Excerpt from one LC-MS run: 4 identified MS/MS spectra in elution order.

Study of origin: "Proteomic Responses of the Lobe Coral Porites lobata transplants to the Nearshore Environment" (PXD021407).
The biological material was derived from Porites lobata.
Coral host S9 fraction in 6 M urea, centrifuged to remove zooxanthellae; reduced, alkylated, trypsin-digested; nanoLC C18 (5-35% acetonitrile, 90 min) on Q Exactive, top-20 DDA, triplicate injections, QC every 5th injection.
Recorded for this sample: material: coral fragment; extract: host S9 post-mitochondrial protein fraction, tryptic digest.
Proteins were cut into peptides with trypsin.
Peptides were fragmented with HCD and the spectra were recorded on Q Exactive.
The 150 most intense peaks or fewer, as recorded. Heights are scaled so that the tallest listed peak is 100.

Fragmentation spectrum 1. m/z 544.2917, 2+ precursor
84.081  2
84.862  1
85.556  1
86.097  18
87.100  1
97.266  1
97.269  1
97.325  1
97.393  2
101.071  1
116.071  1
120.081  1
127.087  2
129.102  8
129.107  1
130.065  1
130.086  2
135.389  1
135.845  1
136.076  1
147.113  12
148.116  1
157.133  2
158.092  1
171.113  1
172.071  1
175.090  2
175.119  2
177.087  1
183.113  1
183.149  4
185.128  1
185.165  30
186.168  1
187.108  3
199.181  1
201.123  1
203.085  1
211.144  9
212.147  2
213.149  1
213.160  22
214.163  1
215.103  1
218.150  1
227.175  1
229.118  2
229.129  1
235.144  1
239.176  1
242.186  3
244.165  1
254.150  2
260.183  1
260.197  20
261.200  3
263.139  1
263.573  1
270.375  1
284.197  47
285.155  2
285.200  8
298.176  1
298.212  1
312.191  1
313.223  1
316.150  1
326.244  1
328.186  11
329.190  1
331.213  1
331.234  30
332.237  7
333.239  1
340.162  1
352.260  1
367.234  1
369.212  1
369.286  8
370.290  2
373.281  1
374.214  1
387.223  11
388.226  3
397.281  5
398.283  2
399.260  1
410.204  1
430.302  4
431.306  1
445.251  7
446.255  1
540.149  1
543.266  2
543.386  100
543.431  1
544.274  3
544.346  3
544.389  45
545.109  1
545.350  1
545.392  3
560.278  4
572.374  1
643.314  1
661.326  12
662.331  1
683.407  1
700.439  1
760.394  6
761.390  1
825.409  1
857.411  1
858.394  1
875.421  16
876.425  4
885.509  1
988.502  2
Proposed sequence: VLDVTDAAQR (confidence 99%)
Share of listed intensity explained: 26%
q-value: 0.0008
Order not shown by the fragments: A8-Q9
Marked peaks: y1 at 175.12, y3 at 374.21, y4 at 445.25, y5 at 560.28, y6 at 661.33, y7 at 760.39, y8 at 875.42, y9 at 988.50, b2 at 213.16, b3 at 328.19, y1-NH3 at 158.09, y6-H2O at 643.31, y8-H2O at 857.41, y8-NH3 at 858.39, a2 at 185.17, int(DVT) at 316.15, L/I immonium at 86.10, Q immonium at 101.07, L/I immonium iso1 at 87.10, a2 iso1 at 186.17, b2 iso1 at 214.16, b3 iso1 at 329.19, y4 iso1 at 446.26, y6 iso1 at 662.33, y8 iso1 at 876.43

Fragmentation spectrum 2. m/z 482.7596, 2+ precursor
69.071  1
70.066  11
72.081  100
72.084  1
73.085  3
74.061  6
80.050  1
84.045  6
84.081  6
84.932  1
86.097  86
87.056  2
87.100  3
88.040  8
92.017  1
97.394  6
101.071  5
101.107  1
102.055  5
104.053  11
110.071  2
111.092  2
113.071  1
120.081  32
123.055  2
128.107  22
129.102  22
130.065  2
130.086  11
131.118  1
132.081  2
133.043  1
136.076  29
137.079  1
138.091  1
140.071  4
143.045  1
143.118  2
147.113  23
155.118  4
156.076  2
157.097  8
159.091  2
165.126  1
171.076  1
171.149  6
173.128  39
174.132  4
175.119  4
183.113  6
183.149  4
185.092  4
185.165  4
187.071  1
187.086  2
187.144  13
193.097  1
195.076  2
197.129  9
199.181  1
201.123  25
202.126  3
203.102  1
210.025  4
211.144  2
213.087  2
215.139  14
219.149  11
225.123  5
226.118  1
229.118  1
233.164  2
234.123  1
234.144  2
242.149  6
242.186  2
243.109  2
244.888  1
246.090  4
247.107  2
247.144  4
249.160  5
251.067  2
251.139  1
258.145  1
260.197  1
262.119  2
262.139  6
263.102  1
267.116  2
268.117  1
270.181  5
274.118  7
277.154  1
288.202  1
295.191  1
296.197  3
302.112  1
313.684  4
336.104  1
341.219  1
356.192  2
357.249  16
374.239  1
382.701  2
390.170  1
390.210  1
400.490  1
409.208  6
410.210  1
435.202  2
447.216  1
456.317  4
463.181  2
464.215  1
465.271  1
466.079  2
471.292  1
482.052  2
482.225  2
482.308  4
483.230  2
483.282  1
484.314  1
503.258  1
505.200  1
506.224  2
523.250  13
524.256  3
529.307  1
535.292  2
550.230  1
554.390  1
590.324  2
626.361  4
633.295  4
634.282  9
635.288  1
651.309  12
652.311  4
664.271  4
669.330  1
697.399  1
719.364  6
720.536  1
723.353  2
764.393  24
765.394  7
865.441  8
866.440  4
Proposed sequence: VTIQNFDK (confidence 99%)
Share of listed intensity explained: 64%
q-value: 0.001
Order not shown by the fragments: none
Marked peaks: y1 at 147.11, y2 at 262.14, y3 at 409.21, y4 at 523.25, y5 at 651.31, y6 at 764.39, y6²⁺ at 382.70, y7 at 865.44, b2 at 201.12, y1-H2O at 129.10, y1-NH3 at 130.09, y4-NH3 at 506.22, y5-H2O at 633.30, y5-NH3 at 634.28, b2-H2O at 183.11, b3-H2O at 296.20, a2 at 173.13, int(TI-CO) at 187.14, int(TI-H2O) at 197.13, int(TI) at 215.14, int(NF-CO) at 234.12, int(IQ) at 242.15, int(QN) at 243.11, int(NF) at 262.12, int(FD) at 263.10, int(IQN) at 356.19, int(IQNF) at 503.26, V immonium at 72.08, T immonium at 74.06, Q-NH3 immonium at 84.05, K-NH3 immonium at 84.08, L/I immonium at 86.10, N immonium at 87.06, D immonium at 88.04, Q immonium at 101.07, K immonium at 101.11, F immonium at 120.08, V immonium iso1 at 73.09, L/I immonium iso1 at 87.10, a2 iso1 at 174.13, b2 iso1 at 202.13, y3 iso1 at 410.21, y4 iso1 at 524.26, y5-NH3 iso1 at 635.29, y5 iso1 at 652.31, y6 iso1 at 765.39, y7 iso1 at 866.44

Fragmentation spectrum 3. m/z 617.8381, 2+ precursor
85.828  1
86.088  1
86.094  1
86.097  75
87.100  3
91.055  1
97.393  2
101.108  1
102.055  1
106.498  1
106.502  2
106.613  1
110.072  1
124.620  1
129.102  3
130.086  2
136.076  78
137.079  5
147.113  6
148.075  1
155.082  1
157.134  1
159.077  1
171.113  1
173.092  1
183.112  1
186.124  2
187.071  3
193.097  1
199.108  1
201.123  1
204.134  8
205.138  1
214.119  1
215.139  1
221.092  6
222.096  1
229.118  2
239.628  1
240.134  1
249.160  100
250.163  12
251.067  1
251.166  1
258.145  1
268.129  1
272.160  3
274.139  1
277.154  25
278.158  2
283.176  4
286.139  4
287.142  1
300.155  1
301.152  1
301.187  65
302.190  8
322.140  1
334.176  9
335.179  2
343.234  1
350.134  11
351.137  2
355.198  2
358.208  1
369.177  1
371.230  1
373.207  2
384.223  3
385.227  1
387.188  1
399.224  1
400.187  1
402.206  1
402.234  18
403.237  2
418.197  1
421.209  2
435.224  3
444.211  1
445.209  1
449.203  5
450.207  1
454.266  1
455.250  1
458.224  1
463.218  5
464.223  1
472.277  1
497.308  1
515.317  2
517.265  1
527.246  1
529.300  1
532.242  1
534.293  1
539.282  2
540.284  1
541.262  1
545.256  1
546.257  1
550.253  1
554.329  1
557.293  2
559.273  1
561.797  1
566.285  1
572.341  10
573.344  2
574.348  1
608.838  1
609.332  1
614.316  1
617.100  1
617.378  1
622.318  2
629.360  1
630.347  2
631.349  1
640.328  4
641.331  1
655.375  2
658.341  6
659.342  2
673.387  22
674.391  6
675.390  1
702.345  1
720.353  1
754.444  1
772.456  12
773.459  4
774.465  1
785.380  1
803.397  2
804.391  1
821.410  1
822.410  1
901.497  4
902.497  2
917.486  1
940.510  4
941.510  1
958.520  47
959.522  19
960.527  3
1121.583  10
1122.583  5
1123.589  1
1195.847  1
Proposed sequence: IYGEVTGLTPGK (confidence 99%)
Share of listed intensity explained: 91%
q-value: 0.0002
Order not shown by the fragments: none
Marked peaks: y1 at 147.11, y2 at 204.13, y3 at 301.19, y4 at 402.23, y5 at 515.32, y6 at 572.34, y7 at 673.39, y8 at 772.46, y9 at 901.50, y10 at 958.52, y11 at 1121.58, b2 at 277.15, b3 at 334.18, b4 at 463.22, b7 at 720.35, y1-H2O at 129.10, y1-NH3 at 130.09, y2-H2O at 186.12, y3-H2O at 283.18, y4-H2O at 384.22, y5-H2O at 497.31, y6-H2O at 554.33, y7-H2O at 655.38, y8-H2O at 754.44, y10-H2O at 940.51, b4-H2O at 445.21, b7-H2O at 702.35, a2 at 249.16, a4 at 435.22, prec-H2O²⁺ at 608.84, int(PG) at 155.08, int(TG) at 159.08, int(GL) at 171.11, int(VT-H2O) at 183.11, int(GE) at 187.07, int(YG-CO) at 193.10, int(TP) at 199.11, int(VT) at 201.12, int(LT) at 215.14, int(YG) at 221.09, int(EV) at 229.12, int(VTG-H2O) at 240.13, int(VTG) at 258.15, int(GEV-H2O) at 268.13, int(TGL) at 272.16, int(GEV) at 286.14, int(YGE) at 350.13, int(VTGL) at 371.23, int(TGLT) at 373.21, int(GEVT) at 387.19, int(YGEV) at 449.20, L/I immonium at 86.10, K immonium at 101.11, E immonium at 102.06, Y immonium at 136.08, L/I immonium iso1 at 87.10, Y immonium iso1 at 137.08, y2 iso1 at 205.14, int(YG) iso1 at 222.10, a2 iso1 at 250.16, a2 iso2 at 251.17, b2 iso1 at 278.16, int(GEV) iso1 at 287.14, y3 iso1 at 302.19, b3 iso1 at 335.18, int(YGE) iso1 at 351.14, y4-H2O iso1 at 385.23, y4 iso1 at 403.24, int(YGEV) iso1 at 450.21, b4 iso1 at 464.22, y6 iso1 at 573.34, y6 iso2 at 574.35, y7 iso1 at 674.39, y7 iso2 at 675.39, y8 iso1 at 773.46, y8 iso2 at 774.47, y9 iso1 at 902.50, y10-H2O iso1 at 941.51, y10 iso1 at 959.52, y10 iso2 at 960.53, y11 iso1 at 1122.58, y11 iso2 at 1123.59

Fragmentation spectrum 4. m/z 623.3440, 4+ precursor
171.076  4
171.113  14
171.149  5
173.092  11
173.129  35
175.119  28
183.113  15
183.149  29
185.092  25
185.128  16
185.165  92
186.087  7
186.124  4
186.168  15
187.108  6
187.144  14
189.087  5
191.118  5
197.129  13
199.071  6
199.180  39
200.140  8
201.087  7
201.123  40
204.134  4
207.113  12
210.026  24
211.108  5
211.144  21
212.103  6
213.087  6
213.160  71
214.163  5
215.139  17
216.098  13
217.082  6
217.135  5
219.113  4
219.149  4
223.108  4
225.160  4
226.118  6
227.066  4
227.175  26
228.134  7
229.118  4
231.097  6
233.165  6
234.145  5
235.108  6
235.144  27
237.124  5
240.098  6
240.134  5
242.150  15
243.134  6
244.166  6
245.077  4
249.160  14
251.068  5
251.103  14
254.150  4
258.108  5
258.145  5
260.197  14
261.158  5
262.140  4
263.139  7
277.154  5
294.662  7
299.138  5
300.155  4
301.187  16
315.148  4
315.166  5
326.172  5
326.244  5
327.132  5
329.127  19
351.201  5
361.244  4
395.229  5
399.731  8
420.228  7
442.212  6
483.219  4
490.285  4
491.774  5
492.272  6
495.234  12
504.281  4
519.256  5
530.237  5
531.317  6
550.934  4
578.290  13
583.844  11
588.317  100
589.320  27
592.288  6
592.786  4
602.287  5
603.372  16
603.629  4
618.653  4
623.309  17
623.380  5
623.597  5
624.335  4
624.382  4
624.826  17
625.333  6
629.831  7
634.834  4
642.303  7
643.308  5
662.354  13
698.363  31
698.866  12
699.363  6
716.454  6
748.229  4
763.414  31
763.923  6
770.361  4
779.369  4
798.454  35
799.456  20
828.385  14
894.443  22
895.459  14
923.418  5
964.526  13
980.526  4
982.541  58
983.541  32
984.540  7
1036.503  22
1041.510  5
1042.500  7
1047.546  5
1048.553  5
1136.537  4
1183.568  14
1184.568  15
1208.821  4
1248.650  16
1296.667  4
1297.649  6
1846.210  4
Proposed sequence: VIIYQHPPWNFIPSPLPAC(cam)IK (confidence 90%)
Share of listed intensity explained: 36%
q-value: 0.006
Order not shown by the fragments: V1-I2, Y4-N10, P13-S14, P17-A18, I20-K21
Marked peaks: y2 at 260.20, y3 at 420.23, y5 at 588.32, y5²⁺ at 294.66, y6²⁺ at 351.20, y7 at 798.45, y7²⁺ at 399.73, y9 at 982.54, y9²⁺ at 491.77, b2 at 213.16, b3 at 326.24, b10 at 1248.65, b11²⁺ at 698.36, y9-H2O at 964.53, a2 at 185.17, int(PAC(cam)) at 329.13, int(IPSP) at 395.23, int(LPAC(cam)) at 442.21, int(PPWN) at 495.23, int(PPWNF) at 642.30, a2 iso1 at 186.17, b2 iso1 at 214.16, y5 iso1 at 589.32, int(PPWNF) iso1 at 643.31, b11²⁺ iso1 at 698.87, b11²⁺ iso2 at 699.36, y7 iso1 at 799.46, y9 iso1 at 983.54, y9 iso2 at 984.54